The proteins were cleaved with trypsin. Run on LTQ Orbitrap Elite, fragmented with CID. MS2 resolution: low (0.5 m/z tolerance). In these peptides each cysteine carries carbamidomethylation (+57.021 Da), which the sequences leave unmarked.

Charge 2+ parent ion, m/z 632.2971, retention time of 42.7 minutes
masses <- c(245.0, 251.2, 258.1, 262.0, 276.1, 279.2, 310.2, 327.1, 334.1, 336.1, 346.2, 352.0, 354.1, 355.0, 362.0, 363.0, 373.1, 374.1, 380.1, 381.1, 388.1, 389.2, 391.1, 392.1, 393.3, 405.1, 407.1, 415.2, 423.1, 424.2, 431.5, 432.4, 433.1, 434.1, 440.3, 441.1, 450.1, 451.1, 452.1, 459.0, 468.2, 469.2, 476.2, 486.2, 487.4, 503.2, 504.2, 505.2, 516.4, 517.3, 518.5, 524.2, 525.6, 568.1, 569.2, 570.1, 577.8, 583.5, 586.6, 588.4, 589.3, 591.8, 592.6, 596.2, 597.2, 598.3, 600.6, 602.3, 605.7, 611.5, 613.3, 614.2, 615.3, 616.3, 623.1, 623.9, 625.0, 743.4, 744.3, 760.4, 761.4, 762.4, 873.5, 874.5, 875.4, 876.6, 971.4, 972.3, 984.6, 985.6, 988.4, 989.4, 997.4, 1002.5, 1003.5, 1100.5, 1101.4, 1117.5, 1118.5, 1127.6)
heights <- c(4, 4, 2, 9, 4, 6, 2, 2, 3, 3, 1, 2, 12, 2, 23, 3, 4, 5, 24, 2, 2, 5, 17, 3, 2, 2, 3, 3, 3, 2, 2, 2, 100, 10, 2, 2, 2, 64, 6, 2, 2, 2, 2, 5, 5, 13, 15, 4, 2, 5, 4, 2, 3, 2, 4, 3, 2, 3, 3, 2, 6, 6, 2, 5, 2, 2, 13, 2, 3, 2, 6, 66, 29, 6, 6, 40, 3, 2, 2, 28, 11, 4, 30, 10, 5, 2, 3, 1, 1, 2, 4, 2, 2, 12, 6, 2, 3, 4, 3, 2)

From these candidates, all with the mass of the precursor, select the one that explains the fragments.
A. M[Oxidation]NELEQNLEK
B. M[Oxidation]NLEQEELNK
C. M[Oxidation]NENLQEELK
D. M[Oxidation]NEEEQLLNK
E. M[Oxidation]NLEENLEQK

M[Oxidation]NELEQNLEK, labeled A.

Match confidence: 99%
Identified fragments: 245.0 -> b2-NH3+, 262.0 -> b2+, 276.1 -> y2+, 373.1 -> b3-H2O+, 374.1 -> b3-NH3+, 389.2 -> y3+, 391.1 -> b3+, 392.1 -> b3+ iso1, 503.2 -> y4+, 504.2 -> b4+, 505.2 -> b4+ iso1, 613.3 -> y5-H2O+, 760.4 -> y6+, 873.5 -> y7+, 874.5 -> y7+ iso1, 971.4 -> b8-NH3+, 972.3 -> b8-NH3+ iso1, 988.4 -> b8+, 989.4 -> b8+ iso1, 1002.5 -> y8+, 1003.5 -> y8+ iso1, 1117.5 -> b9+, 1118.5 -> b9+ iso1